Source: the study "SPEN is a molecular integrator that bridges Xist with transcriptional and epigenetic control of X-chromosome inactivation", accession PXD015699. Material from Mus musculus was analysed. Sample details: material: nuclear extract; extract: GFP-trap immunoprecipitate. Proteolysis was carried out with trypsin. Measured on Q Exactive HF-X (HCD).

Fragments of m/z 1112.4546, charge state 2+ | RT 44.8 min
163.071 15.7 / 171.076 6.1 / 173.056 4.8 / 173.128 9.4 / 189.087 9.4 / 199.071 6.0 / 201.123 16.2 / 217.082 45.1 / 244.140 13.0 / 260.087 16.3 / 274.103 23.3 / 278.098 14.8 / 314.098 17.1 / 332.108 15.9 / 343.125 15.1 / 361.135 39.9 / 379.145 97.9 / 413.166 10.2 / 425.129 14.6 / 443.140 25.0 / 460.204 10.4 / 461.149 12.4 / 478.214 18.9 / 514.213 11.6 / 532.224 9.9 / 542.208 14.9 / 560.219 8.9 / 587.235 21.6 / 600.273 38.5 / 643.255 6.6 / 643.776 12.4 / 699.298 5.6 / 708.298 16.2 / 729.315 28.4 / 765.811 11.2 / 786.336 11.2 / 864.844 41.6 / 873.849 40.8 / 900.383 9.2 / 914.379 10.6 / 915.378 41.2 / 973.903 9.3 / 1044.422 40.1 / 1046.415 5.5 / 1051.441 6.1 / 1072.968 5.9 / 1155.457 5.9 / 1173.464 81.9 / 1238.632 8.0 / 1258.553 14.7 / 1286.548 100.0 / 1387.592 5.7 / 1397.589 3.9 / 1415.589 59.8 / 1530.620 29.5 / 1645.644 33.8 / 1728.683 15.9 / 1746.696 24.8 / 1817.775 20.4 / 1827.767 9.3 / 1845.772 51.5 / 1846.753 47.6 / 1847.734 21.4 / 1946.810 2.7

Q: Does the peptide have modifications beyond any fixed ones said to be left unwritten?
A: Yes, it is modified: deamidation on N19.

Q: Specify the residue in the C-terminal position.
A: Serine, symbol S.

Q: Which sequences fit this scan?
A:
  RSGPSDEGEEEIEDDTVTN[+0.9840]GS (prob. 99%)

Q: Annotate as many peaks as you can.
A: 163.071 is y2, 278.098 is y3, 379.145 is y4, 478.214 is y5, 1051.441 is y10, 244.140 is b2, 600.273 is b6, 729.315 is b7, 786.336 is b8, 915.378 is b9, 1044.422 is b10, 1173.464 is b11, 587.235 is b11++, 1286.548 is b12, 643.776 is b12++, 1415.589 is b13, 708.298 is b13++, 1530.620 is b14, 765.811 is b14++, 1645.644 is b15, 1746.696 is b16, 873.849 is b16++, 1845.772 is b17, 1946.810 is b18, 973.903 is b18++, 260.087 is y3-H2O, 361.135 is y4-H2O, 460.204 is y5-H2O, 1155.457 is b11-H2O, 1397.589 is b13-H2O, 699.298 is b13-H2O++, 1728.683 is b16-H2O, 864.844 is b16-H2O++, 914.379 is b17-H2O++, 1258.553 is a12, 1387.592 is a13, 1817.775 is a17, 173.056 is int. N[+0.9840]G, 173.128 is int. TV-CO, 189.087 is int. DT-CO, 199.071 is int. DT-H2O, 201.123 is int. TV, 217.082 is int. DT, 274.103 is int. TN[+0.9840]G, 314.098 is int. SDE-H2O, 332.108 is int. SDE, 461.149 is int. EDDT

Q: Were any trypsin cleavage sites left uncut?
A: Missed cleavages: 1; C-terminal to R1.